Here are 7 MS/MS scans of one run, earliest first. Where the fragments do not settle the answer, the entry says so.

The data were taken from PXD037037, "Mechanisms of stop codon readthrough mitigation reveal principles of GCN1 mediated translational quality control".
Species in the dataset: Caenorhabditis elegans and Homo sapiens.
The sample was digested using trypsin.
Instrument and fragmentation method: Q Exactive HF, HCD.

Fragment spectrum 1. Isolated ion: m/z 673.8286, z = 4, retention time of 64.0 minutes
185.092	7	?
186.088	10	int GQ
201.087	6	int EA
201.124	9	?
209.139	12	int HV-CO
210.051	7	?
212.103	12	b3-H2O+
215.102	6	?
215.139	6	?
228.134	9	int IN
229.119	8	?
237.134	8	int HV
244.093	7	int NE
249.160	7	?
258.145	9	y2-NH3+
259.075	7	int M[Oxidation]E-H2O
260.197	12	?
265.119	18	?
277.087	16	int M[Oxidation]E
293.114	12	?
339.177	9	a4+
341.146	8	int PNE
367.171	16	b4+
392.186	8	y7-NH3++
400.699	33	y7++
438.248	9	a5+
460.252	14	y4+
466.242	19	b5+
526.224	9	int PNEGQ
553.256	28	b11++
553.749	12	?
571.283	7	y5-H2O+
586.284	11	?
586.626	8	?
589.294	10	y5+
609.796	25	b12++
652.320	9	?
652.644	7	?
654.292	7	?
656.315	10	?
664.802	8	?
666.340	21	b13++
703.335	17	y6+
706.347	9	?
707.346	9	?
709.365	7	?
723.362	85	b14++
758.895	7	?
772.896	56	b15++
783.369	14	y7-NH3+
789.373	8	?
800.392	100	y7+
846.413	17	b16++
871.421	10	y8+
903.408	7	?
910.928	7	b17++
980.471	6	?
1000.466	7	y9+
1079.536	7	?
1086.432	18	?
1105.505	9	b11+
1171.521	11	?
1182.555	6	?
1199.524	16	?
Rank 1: TAGHVGETSQHLINVM[Oxidation]EAPNEGQQK at M+1 [99%]

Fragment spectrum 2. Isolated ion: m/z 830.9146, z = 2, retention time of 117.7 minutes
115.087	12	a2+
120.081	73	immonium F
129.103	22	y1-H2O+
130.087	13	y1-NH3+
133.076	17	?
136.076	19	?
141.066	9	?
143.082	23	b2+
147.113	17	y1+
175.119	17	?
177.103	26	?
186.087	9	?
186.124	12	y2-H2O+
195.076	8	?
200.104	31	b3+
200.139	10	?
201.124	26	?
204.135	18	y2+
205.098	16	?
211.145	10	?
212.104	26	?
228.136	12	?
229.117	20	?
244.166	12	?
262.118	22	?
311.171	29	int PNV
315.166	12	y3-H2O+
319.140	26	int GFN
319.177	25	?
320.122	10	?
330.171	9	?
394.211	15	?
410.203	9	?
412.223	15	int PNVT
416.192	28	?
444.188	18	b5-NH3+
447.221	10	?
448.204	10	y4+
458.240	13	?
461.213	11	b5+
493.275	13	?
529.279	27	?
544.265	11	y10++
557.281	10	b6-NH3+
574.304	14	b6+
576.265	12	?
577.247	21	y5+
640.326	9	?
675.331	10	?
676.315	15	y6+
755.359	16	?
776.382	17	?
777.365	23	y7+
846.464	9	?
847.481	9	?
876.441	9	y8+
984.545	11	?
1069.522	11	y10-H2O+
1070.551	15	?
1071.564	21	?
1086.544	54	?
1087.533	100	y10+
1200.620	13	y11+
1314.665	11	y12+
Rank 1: AAGFNLPNVTVEDQ[Deamidated]GK [65%]; or AAGFNLPN[Deamidated]VTVEDQGK [30%]
These differ only in where the modification sits.

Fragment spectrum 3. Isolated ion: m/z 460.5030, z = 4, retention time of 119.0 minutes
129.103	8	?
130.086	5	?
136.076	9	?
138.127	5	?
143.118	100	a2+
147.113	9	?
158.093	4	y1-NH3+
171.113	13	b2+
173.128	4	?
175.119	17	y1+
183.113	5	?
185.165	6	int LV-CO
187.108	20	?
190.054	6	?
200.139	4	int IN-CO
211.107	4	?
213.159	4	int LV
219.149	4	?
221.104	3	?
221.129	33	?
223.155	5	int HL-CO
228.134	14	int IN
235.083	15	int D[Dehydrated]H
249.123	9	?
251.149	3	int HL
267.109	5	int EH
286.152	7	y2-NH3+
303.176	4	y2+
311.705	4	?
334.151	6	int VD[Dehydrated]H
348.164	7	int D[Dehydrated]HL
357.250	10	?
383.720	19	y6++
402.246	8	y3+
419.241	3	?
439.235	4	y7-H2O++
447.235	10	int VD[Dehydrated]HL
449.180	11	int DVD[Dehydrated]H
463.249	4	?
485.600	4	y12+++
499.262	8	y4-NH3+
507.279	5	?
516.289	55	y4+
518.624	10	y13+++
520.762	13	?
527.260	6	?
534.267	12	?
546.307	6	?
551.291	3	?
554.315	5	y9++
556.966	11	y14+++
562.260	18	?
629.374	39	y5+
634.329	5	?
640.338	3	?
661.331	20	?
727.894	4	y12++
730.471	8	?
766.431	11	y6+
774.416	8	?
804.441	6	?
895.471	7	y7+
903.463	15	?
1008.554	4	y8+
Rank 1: GLDVD[Dehydrated]HLVIEHINVQR [65%]; or GLD[Dehydrated]VDHLVIEHINVQR [20%]
These differ only in where the modification sits.

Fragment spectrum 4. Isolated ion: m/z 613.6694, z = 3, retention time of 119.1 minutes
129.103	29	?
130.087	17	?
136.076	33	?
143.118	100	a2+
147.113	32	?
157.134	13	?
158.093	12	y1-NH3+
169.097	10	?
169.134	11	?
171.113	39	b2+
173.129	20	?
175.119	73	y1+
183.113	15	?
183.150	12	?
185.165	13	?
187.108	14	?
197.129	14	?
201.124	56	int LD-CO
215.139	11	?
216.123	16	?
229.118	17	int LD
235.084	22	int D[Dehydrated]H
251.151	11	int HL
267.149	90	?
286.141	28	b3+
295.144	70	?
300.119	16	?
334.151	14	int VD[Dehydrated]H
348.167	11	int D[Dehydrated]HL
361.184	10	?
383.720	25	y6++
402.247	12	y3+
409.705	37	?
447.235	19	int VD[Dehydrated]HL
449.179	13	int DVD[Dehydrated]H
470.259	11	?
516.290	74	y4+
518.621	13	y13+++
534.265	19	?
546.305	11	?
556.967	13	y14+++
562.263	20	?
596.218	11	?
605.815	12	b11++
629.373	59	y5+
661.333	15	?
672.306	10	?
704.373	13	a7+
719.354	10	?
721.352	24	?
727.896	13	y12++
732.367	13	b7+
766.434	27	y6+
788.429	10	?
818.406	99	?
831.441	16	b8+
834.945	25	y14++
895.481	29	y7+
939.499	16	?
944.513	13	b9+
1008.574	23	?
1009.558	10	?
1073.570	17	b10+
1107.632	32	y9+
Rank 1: GLDVD[Dehydrated]HLVIEHINVQR [85%]

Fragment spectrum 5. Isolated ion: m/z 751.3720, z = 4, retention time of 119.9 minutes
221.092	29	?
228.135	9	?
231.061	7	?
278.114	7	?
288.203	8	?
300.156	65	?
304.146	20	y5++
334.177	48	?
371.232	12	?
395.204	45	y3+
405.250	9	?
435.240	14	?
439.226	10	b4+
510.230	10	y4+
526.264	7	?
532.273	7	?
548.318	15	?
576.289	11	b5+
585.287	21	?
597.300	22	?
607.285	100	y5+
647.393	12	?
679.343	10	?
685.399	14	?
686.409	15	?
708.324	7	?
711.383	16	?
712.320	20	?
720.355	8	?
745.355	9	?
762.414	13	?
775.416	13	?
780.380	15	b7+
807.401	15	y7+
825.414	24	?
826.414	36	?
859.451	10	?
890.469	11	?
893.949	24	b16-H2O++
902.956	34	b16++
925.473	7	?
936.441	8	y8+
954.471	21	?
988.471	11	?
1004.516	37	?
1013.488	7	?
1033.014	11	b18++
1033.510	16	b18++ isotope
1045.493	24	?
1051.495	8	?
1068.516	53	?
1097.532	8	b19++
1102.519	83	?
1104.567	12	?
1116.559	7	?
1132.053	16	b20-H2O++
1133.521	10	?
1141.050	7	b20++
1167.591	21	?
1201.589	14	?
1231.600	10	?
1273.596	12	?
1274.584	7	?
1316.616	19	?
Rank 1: STLHHGFPVVDRIEESPYESLPDYGR at M+2 [90%]

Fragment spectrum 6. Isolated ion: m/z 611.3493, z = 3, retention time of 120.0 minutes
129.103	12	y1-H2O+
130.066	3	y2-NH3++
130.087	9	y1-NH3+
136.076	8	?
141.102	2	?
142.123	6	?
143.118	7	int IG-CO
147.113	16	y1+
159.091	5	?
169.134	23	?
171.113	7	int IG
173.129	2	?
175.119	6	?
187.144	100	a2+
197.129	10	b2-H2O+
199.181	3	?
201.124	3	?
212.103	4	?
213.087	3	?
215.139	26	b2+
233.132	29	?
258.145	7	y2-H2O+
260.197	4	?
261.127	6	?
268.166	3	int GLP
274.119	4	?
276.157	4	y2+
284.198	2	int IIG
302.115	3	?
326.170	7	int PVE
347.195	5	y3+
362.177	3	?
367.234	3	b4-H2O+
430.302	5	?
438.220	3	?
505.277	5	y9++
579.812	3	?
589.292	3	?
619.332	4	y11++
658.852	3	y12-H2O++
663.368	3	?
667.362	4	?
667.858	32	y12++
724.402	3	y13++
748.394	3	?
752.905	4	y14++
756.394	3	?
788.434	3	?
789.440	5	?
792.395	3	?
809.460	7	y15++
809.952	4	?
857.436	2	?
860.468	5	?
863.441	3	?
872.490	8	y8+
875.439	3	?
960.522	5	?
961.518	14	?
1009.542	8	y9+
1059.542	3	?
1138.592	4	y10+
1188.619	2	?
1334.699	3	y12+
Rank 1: TIIGLPVEHGVQQLAQ[Deamidated]K [98%]

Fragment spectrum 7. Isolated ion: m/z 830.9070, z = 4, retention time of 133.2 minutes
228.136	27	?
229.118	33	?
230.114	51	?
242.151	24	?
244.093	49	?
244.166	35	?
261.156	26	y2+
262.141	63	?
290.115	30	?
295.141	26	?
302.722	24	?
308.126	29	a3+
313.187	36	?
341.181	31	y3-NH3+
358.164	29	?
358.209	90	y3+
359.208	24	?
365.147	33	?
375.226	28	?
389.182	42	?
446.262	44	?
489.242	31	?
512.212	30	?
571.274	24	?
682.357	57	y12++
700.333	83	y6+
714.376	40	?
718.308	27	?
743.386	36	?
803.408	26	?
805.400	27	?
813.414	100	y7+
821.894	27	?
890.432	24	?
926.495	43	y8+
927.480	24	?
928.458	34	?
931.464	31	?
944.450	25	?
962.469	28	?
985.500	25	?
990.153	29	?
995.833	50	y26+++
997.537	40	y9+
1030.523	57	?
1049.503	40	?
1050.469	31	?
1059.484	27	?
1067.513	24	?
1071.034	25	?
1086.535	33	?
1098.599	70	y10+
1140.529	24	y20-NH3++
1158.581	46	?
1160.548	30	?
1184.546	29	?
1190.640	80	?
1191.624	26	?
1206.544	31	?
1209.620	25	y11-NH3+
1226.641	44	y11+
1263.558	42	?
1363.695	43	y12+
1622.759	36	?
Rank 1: N[Deamidated]GYGFINRTDTNEDIFVHQTAIINNNPNK [40%]; or NGYGFINRTDTN[Deamidated]EDIFVHQTAIINNNPNK [15%]; or NGYGFIN[Deamidated]RTDTNEDIFVHQTAIINNNPNK [10%]; or NGYGFINR[Deamidated]TDTNEDIFVHQTAIINNNPNK [10%]
These differ only in where the modification sits.